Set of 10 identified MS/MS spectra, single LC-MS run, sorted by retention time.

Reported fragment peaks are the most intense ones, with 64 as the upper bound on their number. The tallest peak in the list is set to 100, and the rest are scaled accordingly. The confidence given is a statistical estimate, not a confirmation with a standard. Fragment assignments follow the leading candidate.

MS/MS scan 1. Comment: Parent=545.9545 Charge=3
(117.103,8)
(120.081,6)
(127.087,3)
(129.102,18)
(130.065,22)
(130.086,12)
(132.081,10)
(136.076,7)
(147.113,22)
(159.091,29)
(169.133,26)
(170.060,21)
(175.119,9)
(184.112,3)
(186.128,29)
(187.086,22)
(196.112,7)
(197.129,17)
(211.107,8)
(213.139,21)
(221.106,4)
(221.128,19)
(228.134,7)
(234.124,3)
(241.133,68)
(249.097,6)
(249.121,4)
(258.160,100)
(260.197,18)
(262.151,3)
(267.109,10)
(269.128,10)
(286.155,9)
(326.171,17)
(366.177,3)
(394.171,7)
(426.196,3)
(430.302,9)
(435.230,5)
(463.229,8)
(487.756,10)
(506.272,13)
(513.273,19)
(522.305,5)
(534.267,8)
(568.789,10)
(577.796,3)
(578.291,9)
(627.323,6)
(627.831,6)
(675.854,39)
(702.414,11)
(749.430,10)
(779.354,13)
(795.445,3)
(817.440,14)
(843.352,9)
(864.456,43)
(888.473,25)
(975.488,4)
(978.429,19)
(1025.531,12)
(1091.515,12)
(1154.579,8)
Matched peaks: y1-H2O = 129.102; y1-NH3 = 130.086; y1 = 147.113; Imm-W = 159.091; a2 = 258.160; y2 = 260.197; b2 = 286.155; int(PVE) = 326.171; int(VEH) = 366.177; y4 = 430.302; int(PVEH) = 463.229; y10++ = 513.273; int(PVEHA) = 534.267; y11-H2O++ = 568.789; y11++ = 577.796; y12++ = 627.323; y13++ = 675.854; y7 = 702.414; y8 = 817.440; y9 = 888.473; y10 = 1025.531; y11 = 1154.579
Matches:
1) WVPVEHADSNAGLLK (confidence 99%)
Formula: C74H114N20O22

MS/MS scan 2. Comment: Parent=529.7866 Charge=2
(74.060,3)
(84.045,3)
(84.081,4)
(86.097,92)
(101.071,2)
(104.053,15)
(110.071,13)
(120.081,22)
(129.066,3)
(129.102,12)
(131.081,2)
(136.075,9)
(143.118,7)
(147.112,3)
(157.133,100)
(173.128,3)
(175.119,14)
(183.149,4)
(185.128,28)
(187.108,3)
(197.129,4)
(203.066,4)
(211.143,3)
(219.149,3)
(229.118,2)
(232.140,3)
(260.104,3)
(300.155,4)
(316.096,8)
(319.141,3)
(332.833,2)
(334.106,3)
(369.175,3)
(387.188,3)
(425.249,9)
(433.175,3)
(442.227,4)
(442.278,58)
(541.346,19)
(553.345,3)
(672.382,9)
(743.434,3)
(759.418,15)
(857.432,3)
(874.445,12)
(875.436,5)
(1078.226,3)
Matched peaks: Imm-L/I = 86.097; Imm-M = 104.053; a2 = 157.133; y1 = 175.119; int(PI-CO) = 183.149; b2 = 185.128; int(VP) = 197.129; int(DS) = 203.066; int(PI) = 211.143; int(ID) = 229.118; y2 = 232.140; b3 = 300.155; int(DSM-H2O) = 316.096; int(DSM) = 334.106; b4-H2O = 369.175; b4 = 387.188; y4-NH3 = 425.249; int(DSMV) = 433.175; y4 = 442.278; y5 = 541.346; y6 = 672.382; y7 = 759.418; y8 = 874.445
Matches:
1) AIDSMVPIGR (confidence 99%)
Formula: C45H79N13O14S

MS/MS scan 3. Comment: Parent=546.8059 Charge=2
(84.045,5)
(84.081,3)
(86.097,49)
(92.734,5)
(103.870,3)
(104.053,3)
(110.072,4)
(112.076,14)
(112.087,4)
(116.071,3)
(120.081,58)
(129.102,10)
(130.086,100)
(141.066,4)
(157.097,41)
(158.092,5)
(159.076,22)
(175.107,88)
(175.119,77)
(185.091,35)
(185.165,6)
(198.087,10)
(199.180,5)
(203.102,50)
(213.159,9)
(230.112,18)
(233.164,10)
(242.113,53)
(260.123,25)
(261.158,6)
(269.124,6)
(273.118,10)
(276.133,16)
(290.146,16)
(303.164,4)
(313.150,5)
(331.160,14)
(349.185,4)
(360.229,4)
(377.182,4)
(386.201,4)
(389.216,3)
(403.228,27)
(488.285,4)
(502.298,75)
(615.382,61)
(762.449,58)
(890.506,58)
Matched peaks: Imm-L/I = 86.097; Imm-R-NH3 = 112.087; Imm-F = 120.081; int(TG-H2O) = 141.066; y1-NH3 = 158.092; int(TG) = 159.076; a2 = 175.107; y1 = 175.119; b2-H2O = 185.091; int(IV-CO) = 185.165; b2 = 203.102; int(IV) = 213.159; int(TGA) = 230.112; int(FI-CO) = 233.164; b3-H2O = 242.113; b3 = 260.123; int(FI) = 261.158; y2-NH3 = 273.118; int(GAF) = 276.133; y2 = 290.146; a4 = 303.164; b4-H2O = 313.150; b4 = 331.160; int(FIV) = 360.229; int(TGAF) = 377.182; y3-NH3 = 386.201; int(GAFI) = 389.216; y3 = 403.228; y4 = 502.298; y5 = 615.382; y6 = 762.449; y8 = 890.506
Matches:
1) TTGAFIVIDR (confidence 99%)
Formula: C49H81N13O15

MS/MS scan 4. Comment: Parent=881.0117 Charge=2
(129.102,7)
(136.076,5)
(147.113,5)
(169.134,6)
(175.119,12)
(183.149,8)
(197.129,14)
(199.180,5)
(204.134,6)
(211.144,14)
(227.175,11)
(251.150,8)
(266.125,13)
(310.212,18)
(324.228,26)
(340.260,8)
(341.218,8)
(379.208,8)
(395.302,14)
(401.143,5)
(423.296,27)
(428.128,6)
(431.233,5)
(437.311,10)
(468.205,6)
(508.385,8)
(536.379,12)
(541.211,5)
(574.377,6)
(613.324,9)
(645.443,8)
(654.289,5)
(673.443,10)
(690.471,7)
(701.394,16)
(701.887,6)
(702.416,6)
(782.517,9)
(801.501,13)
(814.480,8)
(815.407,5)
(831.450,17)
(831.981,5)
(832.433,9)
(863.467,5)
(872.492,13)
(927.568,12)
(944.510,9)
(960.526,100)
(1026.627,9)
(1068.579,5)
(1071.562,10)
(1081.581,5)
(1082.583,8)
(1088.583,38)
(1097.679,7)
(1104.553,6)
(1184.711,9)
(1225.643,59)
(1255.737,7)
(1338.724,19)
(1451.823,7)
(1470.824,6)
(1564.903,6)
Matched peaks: Imm-Y = 136.076; a2 = 169.134; y1 = 175.119; int(PL-CO) = 183.149; b2 = 197.129; int(LL-CO) = 199.180; int(PL) = 211.144; int(LL) = 227.175; int(IH) = 251.150; int(HQ) = 266.125; b3 = 310.212; int(PLL) = 324.228; int(LLI) = 340.260; int(NLL) = 341.218; int(IHQ) = 379.208; a4 = 395.302; b4 = 423.296; int(PLLI) = 437.311; a5 = 508.385; b5 = 536.379; y10++ = 613.324; a6 = 645.443; b6 = 673.443; b7 = 801.501; y7 = 863.467; prec-NH3++ = 872.492; y8 = 960.526; y9-NH3 = 1071.562; y9 = 1088.583; y10 = 1225.643; y11 = 1338.724; y12 = 1451.823; y13 = 1564.903
Matches:
1) VPLLIHQPAYNLLNR (confidence 99%)
Formula: C82H133N23O20

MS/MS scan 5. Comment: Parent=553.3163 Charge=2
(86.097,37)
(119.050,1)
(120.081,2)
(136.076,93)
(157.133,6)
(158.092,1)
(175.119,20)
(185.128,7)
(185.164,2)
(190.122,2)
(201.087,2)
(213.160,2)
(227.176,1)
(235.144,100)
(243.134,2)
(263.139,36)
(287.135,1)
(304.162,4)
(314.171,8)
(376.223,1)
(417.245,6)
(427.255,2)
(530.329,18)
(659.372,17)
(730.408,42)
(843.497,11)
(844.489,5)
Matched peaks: Imm-L/I = 86.097; Imm-Y = 136.076; int(IA-CO) = 157.133; y1-NH3 = 158.092; y1 = 175.119; int(IA) = 185.128; int(VI-CO) = 185.164; int(AE) = 201.087; int(VI) = 213.160; int(LL) = 227.176; a2 = 235.144; int(EL) = 243.134; b2 = 263.139; y2-NH3 = 287.135; y2 = 304.162; int(IAE) = 314.171; b3 = 376.223; y3 = 417.245; int(IAEL) = 427.255; y4 = 530.329; y5 = 659.372; y6 = 730.408; y7 = 843.497
Matches:
1) YVIAELLER (confidence 99%)
Formula: C51H84N12O15

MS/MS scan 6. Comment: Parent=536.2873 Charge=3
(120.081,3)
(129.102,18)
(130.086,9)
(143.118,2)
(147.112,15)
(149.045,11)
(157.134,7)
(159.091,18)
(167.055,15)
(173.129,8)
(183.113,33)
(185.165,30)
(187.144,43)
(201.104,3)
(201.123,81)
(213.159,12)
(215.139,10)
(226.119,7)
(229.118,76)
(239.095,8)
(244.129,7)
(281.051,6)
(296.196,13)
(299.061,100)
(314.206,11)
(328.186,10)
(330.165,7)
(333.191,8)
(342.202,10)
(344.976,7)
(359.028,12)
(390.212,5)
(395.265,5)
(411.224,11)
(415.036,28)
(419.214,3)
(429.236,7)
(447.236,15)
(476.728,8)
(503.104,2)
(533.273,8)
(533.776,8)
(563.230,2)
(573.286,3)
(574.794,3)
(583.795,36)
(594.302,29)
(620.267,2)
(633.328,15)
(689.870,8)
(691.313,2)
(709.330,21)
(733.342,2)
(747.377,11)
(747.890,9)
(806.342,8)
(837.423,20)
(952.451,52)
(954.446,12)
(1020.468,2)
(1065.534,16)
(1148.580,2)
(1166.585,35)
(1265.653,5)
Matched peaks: Imm-F = 120.081; y1-H2O = 129.102; y1-NH3 = 130.086; y1 = 147.112; Imm-W = 159.091; int(LV-CO) = 185.165; int(TI-CO) = 187.144; a2 = 201.123; int(LV) = 213.159; int(TI) = 215.139; b2 = 229.118; int(DK) = 244.129; a3 = 314.206; int(DLV) = 328.186; int(TID) = 330.165; y2 = 333.191; b3 = 342.202; y3 = 390.212; y7++ = 419.214; int(DLVT) = 429.236; y4 = 447.236; y8++ = 476.728; y9++ = 533.273; y9++ 13C = 533.776; y10-H2O++ = 574.794; y10++ = 583.795; y5 = 594.302; y11++ = 633.328; y12++ = 689.870; y6-H2O = 691.313; y6 = 709.330; y13++ = 747.377; y7 = 837.423; y8 = 952.451; y9 = 1065.534; y10-H2O = 1148.580; y10 = 1166.585; y11 = 1265.653
Matches:
1) LDLVTIDKDFGGWK (confidence 99%)
Formula: C75H115N17O22

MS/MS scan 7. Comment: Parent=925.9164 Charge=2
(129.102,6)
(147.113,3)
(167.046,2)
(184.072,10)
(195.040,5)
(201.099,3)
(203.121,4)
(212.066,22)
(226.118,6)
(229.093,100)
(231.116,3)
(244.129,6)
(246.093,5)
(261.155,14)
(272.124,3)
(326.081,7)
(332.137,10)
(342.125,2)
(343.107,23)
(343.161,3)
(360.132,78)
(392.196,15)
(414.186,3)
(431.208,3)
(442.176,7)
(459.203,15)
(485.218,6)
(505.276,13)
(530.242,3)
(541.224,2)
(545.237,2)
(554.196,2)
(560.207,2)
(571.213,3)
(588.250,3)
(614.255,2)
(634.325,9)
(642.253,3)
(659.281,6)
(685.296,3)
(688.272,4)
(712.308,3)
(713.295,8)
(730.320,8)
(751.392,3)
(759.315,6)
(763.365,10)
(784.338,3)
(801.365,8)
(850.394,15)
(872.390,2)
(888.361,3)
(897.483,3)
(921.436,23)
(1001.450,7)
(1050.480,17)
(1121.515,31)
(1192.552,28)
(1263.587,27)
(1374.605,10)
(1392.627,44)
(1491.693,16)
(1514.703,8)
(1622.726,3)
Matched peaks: y1-H2O = 129.102; y1 = 147.113; b2-H2O = 184.072; y2-NH3 = 244.129; y2 = 261.155; y3 = 392.196; b4-H2O = 414.186; y4 = 505.276; y9-H2O++ = 530.242; b6-H2O = 614.255; y5 = 634.325; b7-H2O = 685.296; y6 = 763.365
Matches:
1) SNMVEAAAEANEELMNK (confidence 90%)
Formula: C74H123N21O30S2

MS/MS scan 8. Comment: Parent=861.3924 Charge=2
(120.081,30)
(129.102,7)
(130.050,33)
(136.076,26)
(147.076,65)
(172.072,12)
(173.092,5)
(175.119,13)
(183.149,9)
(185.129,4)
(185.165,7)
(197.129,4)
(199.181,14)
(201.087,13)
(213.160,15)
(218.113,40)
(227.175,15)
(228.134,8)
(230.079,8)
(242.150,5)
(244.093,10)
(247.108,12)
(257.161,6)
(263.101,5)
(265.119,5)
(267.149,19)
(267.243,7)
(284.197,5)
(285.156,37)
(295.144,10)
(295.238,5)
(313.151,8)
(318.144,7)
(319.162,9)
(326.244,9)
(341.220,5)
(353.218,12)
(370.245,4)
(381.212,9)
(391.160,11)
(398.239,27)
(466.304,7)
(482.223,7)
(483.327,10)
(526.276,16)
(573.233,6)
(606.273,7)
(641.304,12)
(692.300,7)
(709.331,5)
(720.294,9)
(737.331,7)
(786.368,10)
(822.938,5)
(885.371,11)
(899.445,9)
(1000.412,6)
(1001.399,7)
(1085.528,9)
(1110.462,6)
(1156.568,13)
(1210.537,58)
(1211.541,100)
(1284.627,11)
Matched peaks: Imm-F = 120.081; y1-NH3 = 130.050; Imm-Y = 136.076; y1 = 147.076; y2-NH3 = 201.087; y2 = 218.113; int(DGG) = 230.079; a2 = 267.149; b2 = 295.144; y3 = 319.162; int(FDQ) = 391.160; y4 = 482.223; a7 = 709.331; b7-NH3 = 720.294; b7 = 737.331; b10-NH3 = 1110.462
Matches:
1) FFNDGGVFDQIYTAQ (confidence 90%)
Formula: C80H108N18O25
Probably co-isolated: LLNGIPIDEDDFFGR, charge 2, m/z 860.93; its peaks: y1 = 175.119; b2 = 227.175; b3 = 341.220; b4 = 398.239; y4 = 526.276; y5 = 641.304; y7 = 885.371; y10 = 1210.537

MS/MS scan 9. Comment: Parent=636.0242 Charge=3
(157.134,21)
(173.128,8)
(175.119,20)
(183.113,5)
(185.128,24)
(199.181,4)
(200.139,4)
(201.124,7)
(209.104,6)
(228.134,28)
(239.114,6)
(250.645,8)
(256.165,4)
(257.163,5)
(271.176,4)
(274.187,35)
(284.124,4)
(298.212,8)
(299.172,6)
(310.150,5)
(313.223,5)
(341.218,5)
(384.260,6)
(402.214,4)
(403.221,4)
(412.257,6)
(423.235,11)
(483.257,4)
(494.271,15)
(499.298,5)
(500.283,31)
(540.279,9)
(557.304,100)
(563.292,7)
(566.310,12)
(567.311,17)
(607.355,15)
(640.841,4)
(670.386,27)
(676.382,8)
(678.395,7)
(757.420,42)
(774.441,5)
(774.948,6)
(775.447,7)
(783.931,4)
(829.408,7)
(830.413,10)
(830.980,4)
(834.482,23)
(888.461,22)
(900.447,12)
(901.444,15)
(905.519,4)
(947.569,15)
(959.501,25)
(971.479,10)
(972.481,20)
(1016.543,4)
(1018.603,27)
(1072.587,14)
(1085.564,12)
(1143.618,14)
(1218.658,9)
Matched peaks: int(LA-CO) = 157.134; int(SL-CO) = 173.128; y1 = 175.119; int(SL-H2O) = 183.113; int(LA) = 185.128; a3 = 200.139; int(SL) = 201.124; int(HA) = 209.104; b3 = 228.134; int(TH) = 239.114; y4++ = 250.645; int(ALA) = 256.165; y2-NH3 = 257.163; y2 = 274.187; int(GPE) = 284.124; int(LLA) = 298.212; int(THA) = 310.150; a4 = 313.223; b4 = 341.218; a5 = 384.260; b5 = 412.257; int(ALTH) = 423.235; y4-NH3 = 483.257; y4 = 500.283; y5-NH3 = 540.279; y5 = 557.304; y12++ = 640.841; y6 = 670.386; y7 = 757.420; b9 = 834.482; y8 = 888.461; b10 = 947.569; y9 = 959.501; b11 = 1018.603; y10 = 1072.587; y11 = 1143.618; b13-H2O = 1218.658
Matches:
1) GGLLALTHALAMSLGPEVR (confidence 99%)
Formula: C84H144N24O24S

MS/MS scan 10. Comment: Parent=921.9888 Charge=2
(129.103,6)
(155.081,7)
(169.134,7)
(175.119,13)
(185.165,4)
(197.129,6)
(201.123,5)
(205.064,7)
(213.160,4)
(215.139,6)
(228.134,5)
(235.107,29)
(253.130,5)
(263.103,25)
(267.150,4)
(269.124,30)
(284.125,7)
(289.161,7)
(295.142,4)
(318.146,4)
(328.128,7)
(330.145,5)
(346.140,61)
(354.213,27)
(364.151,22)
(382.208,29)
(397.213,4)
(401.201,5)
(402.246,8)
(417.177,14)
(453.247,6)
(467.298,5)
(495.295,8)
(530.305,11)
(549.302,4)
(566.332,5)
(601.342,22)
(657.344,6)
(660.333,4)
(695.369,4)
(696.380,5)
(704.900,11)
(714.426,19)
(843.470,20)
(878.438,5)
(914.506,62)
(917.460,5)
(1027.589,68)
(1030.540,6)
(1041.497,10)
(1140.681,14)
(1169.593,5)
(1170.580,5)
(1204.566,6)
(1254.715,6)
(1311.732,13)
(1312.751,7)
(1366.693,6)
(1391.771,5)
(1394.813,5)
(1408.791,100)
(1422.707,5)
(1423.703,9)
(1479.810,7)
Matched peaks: int(PG) = 155.081; y1 = 175.119; int(NI) = 228.134; a2 = 235.107; b2 = 263.103; int(PGN) = 269.124; y2 = 289.161; b3-H2O = 346.140; b3 = 364.151; int(PGNI) = 382.208; y3 = 402.246; b4-H2O = 417.177; int(PGNII) = 495.295; y4 = 530.305; int(PGNIIA) = 566.332; y5 = 601.342; y13-NH3++ = 696.380; y13++ = 704.900; y6 = 714.426; y7 = 843.470; y8 = 914.506; y9 = 1027.589; y10 = 1140.681; y11 = 1254.715; y12 = 1311.732; y13-NH3 = 1391.771; y13 = 1408.791
Matches:
1) DFTAPGNIIAEIAQLNR (confidence 99%)
Formula: C81H131N23O26

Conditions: Cleaved with trypsin. Acquisition instrument: Q Exactive.